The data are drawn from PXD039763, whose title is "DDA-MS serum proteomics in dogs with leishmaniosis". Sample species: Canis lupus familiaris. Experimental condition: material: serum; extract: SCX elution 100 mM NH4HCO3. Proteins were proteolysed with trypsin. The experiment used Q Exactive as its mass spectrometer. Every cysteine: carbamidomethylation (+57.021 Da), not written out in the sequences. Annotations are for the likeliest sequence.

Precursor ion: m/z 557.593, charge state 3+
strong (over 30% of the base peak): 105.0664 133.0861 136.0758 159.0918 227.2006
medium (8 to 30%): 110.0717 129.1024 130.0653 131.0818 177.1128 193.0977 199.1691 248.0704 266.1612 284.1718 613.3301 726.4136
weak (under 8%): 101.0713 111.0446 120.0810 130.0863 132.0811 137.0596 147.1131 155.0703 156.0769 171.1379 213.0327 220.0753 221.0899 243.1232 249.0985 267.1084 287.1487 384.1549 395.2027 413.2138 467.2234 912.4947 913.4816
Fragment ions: y1 +K 147.1131, y2 +H 284.1718, y3 +E 413.2138, y5 +SI 613.3301, y6 +L 726.4136, y7 +W 912.4947, b2 +SC 248.0704, y1-H2O 129.1024, y1-NH3 130.0863, y2-H2O 266.1612, y3-H2O 395.2027, a2 220.0753, internal YGY 384.1549, internal SIEH 467.2234, Imm-Q 101.0713, Imm-H 110.0717, Imm-Y 136.0758, Imm-W 159.0918
Sequence: SCYGYQWLSIEHK - 0.99
Modified residues: only the fixed ones
Formula: C76H107N19O22S
Matched intensity: 44%
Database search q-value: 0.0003
Measured neutral mass: 1669.757 Da